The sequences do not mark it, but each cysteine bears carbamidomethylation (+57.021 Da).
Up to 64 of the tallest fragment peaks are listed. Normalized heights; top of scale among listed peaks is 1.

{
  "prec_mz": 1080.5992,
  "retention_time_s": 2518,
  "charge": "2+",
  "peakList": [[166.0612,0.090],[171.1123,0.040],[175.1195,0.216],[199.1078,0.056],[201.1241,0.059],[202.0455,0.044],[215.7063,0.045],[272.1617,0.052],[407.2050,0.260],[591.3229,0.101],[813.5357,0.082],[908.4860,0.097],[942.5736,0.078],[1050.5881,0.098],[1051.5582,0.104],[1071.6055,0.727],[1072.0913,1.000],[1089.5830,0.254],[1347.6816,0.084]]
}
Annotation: 166.06: b1; 171.11: internal-LG; 175.12: y1; 407.21: b3; 591.32: b5; 813.54: y7; 908.49: b15 2+; 942.57: y8; 1071.61: y9; 1072.09: precursor-NH3 2+; 1089.58: b9; 1347.68: b11
Interpretation: [+27.9949]-HLQLAIRNDEELNKLLGR
Probability correct: 40%
Runners-up: none

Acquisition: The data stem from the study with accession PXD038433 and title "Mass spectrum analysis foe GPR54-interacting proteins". organism=Mus musculus. Conditions of this sample: strain: RAW264.7; material: macrophage cell line whole-cell lysate; time: 20 minutes; extract: anti-Gpr54 immunoprecipitation, on-bead tryptic digest. Peptides were generated by digestion with trypsin. Data were collected with HCD fragmentation on Q Exactive.